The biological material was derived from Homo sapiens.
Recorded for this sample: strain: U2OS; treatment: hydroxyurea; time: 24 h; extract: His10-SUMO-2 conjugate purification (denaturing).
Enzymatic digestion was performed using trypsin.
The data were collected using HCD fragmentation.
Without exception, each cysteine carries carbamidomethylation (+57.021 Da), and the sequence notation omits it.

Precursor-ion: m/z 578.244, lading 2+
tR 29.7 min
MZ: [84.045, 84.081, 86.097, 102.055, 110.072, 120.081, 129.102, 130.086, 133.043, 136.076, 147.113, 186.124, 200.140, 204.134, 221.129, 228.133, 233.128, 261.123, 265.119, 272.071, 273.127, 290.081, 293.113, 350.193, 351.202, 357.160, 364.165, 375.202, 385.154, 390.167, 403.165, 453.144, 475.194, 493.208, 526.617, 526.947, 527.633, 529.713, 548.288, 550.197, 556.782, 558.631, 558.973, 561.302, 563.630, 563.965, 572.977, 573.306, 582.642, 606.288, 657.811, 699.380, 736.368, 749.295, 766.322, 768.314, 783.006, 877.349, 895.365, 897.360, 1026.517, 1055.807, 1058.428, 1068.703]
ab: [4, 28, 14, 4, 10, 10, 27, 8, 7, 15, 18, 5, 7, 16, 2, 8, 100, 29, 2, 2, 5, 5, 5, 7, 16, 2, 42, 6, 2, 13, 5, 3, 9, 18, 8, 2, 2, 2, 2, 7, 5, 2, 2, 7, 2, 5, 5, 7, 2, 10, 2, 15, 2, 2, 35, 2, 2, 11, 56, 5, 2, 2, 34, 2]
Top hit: PYECLECGK
Probability: 0.65
Alternatives: PYECLQ[Deamidated]CGK (0.20); PYECIQ[Deamidated]CGK (0.05)
Neutral mass: 1154.473 Da
What each peak is under the best match: 233.128 [a2]; 895.365 [y7]; 364.165 [y3]; 766.322 [y6]; 1058.428 [y8]; 261.123 [b2]; 84.081 [imm K-NH3]; 129.102 [y1-H2O]; 493.208 [y4]; 147.113 [y1]; 204.134 [y2]; 136.076 [imm Y]; 86.097 [imm L/I]; 390.167 [b3]; 877.349 [y7-H2O]; 606.288 [y5]; 475.194 [y4-H2O]; 130.086 [y1-NH3]; 133.043 [imm C(cam)]; 550.197 [b4]; 403.165 [int(ECL)]; 290.081 [int(EC)]; 293.113 [int(YE)]; 186.124 [y2-H2O]; 84.045 [imm E-H2O]; 102.055 [imm E]; 453.144 [int(YEC)]; 749.295 [y6-NH3]; 265.119 [int(YE-CO)]; 385.154 [int(ECL-H2O)]; 272.071 [int(EC-H2O)]; 529.713 [y8^2]